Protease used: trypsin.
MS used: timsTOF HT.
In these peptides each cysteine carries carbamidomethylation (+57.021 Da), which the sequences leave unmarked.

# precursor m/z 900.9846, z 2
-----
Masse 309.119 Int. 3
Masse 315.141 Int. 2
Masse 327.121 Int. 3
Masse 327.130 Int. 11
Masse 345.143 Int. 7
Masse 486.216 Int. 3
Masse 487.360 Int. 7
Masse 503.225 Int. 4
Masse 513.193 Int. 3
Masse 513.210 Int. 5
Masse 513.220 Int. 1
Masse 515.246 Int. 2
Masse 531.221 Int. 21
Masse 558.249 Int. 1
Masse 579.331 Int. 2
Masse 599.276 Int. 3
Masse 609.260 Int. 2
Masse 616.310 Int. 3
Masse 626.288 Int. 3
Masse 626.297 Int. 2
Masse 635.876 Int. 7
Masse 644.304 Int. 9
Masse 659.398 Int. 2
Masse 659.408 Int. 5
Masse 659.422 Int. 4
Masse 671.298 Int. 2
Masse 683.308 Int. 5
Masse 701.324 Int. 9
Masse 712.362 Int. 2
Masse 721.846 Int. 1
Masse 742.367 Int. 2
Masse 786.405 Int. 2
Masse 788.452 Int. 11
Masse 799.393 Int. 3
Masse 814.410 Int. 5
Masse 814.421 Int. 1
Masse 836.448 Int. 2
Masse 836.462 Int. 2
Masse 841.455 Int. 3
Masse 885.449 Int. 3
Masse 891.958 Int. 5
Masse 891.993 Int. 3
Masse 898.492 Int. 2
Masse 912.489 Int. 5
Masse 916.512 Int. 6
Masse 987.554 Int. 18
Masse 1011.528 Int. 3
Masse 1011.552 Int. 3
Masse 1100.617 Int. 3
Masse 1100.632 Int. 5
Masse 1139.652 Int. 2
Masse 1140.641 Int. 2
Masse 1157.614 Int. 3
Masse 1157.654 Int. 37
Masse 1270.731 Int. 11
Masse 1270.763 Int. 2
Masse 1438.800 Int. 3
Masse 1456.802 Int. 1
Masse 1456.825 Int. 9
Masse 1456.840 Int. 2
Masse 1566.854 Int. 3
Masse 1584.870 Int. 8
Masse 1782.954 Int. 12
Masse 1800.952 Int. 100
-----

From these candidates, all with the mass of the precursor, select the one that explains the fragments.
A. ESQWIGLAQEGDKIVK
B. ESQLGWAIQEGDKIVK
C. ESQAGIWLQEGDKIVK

It is A, ESQWIGLAQEGDKIVK. In terms of matched b and y ions, the counts are 20 for A, 13 for B and 10 for C.

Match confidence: 0.99
Fragment ions: precursor 1800.952; y11 1157.654; b4 531.221; y9 987.554; b3-H2O 327.130; y7 788.452; y12 1270.731; b6 701.324; b5 644.304; y13 1456.825; y14 1584.870; y12^2 635.876; b3 345.143; y4 487.360; y8 916.512; b4-H2O 513.210; y6 659.408; y10 1100.632; b6-H2O 683.308; b7 814.410; a4 503.225; y13-H2O 1438.800; y14-H2O 1566.854; a5 616.310; b8 885.449; y11-NH3 1140.641; b5-H2O 626.297; y8-H2O 898.492; y11^2 579.331; y15^2 836.462; y11-H2O 1139.652; b13^2 721.846